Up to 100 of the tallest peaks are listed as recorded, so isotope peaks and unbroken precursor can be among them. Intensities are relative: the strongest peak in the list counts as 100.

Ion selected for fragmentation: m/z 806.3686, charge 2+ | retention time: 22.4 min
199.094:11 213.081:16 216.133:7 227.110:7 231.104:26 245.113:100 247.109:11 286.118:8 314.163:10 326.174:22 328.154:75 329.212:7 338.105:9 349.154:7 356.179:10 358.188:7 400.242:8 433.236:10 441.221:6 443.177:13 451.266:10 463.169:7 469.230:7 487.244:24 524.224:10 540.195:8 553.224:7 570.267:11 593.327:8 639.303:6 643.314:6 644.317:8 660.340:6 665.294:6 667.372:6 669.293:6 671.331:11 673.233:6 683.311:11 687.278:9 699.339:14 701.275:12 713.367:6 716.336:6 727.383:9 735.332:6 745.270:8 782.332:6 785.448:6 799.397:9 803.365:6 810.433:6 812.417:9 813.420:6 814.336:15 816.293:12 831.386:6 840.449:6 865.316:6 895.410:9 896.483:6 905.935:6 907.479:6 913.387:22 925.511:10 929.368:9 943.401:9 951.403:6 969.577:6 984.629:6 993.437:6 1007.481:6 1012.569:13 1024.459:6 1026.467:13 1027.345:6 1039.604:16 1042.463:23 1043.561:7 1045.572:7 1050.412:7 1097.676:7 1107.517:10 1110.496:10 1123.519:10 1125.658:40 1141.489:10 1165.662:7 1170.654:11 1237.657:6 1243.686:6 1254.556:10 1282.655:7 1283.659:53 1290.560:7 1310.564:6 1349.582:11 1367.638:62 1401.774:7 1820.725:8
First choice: LIDPESEEEPDLPE
Assignment confidence: highly likely
Chemical formula: C69H106N14O30
Calculated monoisotopic mass: 1610.7199 Da
Precursor error: +1.7 ppm
Share of listed intensity explained: 28%
Cleavages seen: 4 of 13
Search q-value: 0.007
Species: Homo sapiens
Order not fixed by the main ion series: L1-E8, P10-D11, P13-E14
Ions assigned: {"227.110": "y2-H2O+", "245.113": "y2+", "326.174": "IDP internal", "358.188": "y3+", "443.177": "PESE internal", "570.267": "y5+", "699.339": "y6+", "895.410": "b8-H2O+", "913.387": "b8+", "1024.459": "b9-H2O+", "1026.467": "y9-H2O+", "1042.463": "b9+", "1254.556": "b11+", "1349.582": "b12-H2O+", "1367.638": "b12+"}

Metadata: The sample was obtained from Homo sapiens. Conditions of this sample: run type: fraction series; strain: IHW09093; material: HLA-homozygous B lymphoblastoid cells; medium: RPMI with 15% fetal bovine serum and sodium pyruvate; extract: HLA-DQ-bound peptides (SPVL3 antibody affinity eluate); fraction: RP-HPLC fraction 21. The samples were not digested with a protease. What were the spectra measured on? TripleTOF 5600.